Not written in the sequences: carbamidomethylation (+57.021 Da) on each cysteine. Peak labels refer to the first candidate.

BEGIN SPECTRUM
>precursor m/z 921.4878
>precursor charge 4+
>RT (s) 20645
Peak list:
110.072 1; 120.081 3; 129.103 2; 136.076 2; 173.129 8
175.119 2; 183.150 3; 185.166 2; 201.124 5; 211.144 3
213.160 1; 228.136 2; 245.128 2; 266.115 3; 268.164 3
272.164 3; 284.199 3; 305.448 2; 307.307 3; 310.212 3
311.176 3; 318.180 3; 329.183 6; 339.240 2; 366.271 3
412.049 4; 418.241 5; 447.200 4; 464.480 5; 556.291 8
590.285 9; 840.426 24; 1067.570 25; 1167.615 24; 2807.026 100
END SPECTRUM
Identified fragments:
immonium H: 110.072
immonium F: 120.081
immonium Y: 136.076
a2: 173.129
y1: 175.119
b2: 201.124
int(VAG): 228.136
int(GPL): 268.164
b3: 272.164
int(PLV): 310.212
b4-H2O: 311.176
b4: 329.183
y4: 418.241
y6: 590.285
y8: 840.426
y10: 1067.570
Leading candidate: TVAGVEGPLVILDDVKFPM(ox)YNEIVNIHLGDGSVR 60%; anything else 40%
Precursor neutral mass: 3681.922 Da

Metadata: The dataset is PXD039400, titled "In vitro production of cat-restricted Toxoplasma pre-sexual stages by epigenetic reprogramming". The study's record names Homo sapiens and Toxoplasma gondii RH. Sample details: strain: RH AP2XII-1 mAID / AP2XI-2 mAID; material: infected human foreskin fibroblast cells; genotype: AP2XII-1 and AP2XI-2 conditional double knockdown (auxin-inducible degron); treatment: indole-3-acetic acid (AP2 depletion); time: 48 h; medium: DMEM with 10% fetal bovine serum. The digestion used trypsin. The mass spectrometer was Q Exactive HF.